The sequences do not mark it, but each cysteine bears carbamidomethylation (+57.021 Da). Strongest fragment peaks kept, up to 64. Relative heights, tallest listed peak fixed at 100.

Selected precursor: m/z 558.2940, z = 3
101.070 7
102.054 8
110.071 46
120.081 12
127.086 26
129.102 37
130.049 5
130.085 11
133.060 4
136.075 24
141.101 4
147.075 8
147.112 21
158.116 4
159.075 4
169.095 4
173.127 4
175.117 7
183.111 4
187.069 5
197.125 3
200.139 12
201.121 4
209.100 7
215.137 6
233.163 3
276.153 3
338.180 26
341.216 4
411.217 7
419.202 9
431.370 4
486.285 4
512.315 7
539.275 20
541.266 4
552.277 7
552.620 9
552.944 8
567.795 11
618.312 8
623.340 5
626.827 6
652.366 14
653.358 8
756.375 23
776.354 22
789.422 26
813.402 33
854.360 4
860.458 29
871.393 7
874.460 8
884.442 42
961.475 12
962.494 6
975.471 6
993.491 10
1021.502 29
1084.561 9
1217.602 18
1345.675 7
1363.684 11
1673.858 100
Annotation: imm. H 110.071, b8 884.442, y1-18 129.102, b7 813.402, b9 1021.502, y7 860.458, b2-17(2+) 127.086, y6 789.422, imm. Y 136.075, y1 147.112, y4 539.275, b11-18 1217.602, y5 652.366, y1-17 130.085, b10(2+) 567.795, b12 1363.684, precursor-17(3+) 552.620, b11(2+) 618.312, imm. E 102.054, y2-17(2+) 147.075, internal-AH 209.100, precursor-18(3+) 552.277, b12-18 1345.675, b4 512.315, imm. Q 101.070, y8 975.471, internal-LT 215.137, internal-EG 187.069, internal-EG-28 159.075, internal-LT-18 197.125
Sequence: RLLEGEDAHLTQYK
Probability: 99%
Mods: none
Calculated mass: 1671.8580 Da
Backbone bonds with an ion: 9 of 13
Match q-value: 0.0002
Taxon: Homo sapiens
Measured neutral mass: 1671.860 Da

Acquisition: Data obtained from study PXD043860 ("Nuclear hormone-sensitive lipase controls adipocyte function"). Sample: Homo sapiens. The proteins were cleaved with trypsin. Acquisition instrument: Q Exactive. The peak lists were processed by MaxQuant, which moves fragments of known charge to their 1+ m/z.